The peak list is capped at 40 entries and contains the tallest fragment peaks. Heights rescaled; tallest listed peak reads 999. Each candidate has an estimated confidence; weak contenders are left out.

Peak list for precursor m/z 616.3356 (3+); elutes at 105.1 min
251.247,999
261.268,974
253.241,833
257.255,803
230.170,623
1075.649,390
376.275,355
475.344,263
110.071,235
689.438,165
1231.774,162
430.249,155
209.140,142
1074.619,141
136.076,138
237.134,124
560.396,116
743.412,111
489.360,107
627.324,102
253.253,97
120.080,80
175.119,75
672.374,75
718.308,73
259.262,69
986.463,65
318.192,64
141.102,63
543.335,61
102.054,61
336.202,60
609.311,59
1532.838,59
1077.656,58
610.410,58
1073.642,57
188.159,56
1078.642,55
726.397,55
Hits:
- HVVFGSVVEGM[+15.9949]DVVK[+229.1629]	almost certain
PTMs: oxidation on M11 and a TMT 6/10/11-plex tag on K15
Explained intensity: 29%
Cleavages seen: 7 of 14
Organism: Mytilus galloprovincialis
What each peak is:
m/z 376.275: y1 +K[+229.1629]
m/z 475.344: y2 +V
m/z 689.438: y4 +DV
m/z 237.134: b2 +HV
m/z 336.202: b3 +V
m/z 627.324: b6 +FGS
m/z 726.397: b7 +V
m/z 318.192: b3-H2O
m/z 609.311: b6-H2O
m/z 209.140: a2
m/z 102.054: immonium E
m/z 110.071: immonium H
m/z 120.080: immonium F
m/z 230.170: whole tag

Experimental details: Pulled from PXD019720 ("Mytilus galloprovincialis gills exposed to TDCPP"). The origin of the sample is Mytilus galloprovincialis. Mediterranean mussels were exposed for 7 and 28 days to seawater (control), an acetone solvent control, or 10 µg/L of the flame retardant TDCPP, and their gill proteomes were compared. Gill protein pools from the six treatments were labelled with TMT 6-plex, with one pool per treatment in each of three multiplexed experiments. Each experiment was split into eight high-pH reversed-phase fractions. Experimental condition: run type: fraction series; material: gills; mixed conditions: control, solvent control (acetone) and TDCPP 10 µg/L at 7 and 28 days; extract: high pH reversed-phase peptide fraction; fraction: fraction 4. Digestion enzyme: trypsin. What were the spectra measured on? LTQ Orbitrap Elite.